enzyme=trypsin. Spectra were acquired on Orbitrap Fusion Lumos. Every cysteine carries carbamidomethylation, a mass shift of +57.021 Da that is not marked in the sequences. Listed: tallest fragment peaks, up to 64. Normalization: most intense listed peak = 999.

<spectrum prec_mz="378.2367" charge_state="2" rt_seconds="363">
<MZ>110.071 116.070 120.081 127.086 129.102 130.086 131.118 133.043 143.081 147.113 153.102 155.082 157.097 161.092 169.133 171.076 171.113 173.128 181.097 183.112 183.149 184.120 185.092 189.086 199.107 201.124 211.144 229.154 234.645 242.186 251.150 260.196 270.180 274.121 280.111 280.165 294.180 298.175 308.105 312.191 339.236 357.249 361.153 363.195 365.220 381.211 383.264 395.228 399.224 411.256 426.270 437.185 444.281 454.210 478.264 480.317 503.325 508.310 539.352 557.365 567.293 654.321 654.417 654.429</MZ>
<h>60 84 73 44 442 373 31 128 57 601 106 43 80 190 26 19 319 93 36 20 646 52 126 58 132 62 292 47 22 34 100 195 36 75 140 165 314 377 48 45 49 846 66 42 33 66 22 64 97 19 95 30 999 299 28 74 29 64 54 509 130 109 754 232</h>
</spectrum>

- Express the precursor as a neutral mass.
  The neutral mass is 754.459 Da, from (m/z − 1.00728) × 2.

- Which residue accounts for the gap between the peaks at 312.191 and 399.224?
  The two peaks differ by 87.033; this matches serine (S), residue mass 87.032.

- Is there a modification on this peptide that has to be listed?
  Modifications to report: none.

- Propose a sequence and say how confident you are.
  TPISPLK (prob. 85%); alternatively TPLSPLK (prob. 15%)

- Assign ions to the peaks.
  129.102 -> y1-H2O | 130.086 -> y1-NH3 | 147.113 -> y1 | 157.097 -> internal-SP-CO | 171.113 -> a2 | 173.128 -> internal-IS-CO | 181.097 -> b2-H2O | 183.112 -> internal-IS-H2O | 183.149 -> internal-PI-CO | 185.092 -> internal-SP | 199.107 -> b2 | 201.124 -> internal-IS | 211.144 -> internal-PI | 242.186 -> y2-H2O | 260.196 -> y2 | 270.180 -> y5-H2O²⁺ | 280.165 -> internal-PIS-H2O | 294.180 -> b3-H2O | 298.175 -> internal-PIS | 312.191 -> b3 | 339.236 -> y3-H2O | 357.249 -> y3 | 381.211 -> b4-H2O | 395.228 -> internal-PISP | 399.224 -> b4 | 411.256 -> internal-ISPL | 426.270 -> y4-H2O | 444.281 -> y4 | 478.264 -> b5-H2O | 508.310 -> internal-PISPL | 539.352 -> y5-H2O | 557.365 -> y5 | 654.417 -> y6

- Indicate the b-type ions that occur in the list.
  b2, b3 and b4.

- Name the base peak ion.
  mz=444.281; ion=y4; description=the last 4 residues (SPLK), charge 1+

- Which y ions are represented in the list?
  y1, y2, y3, y4, y5 and y6.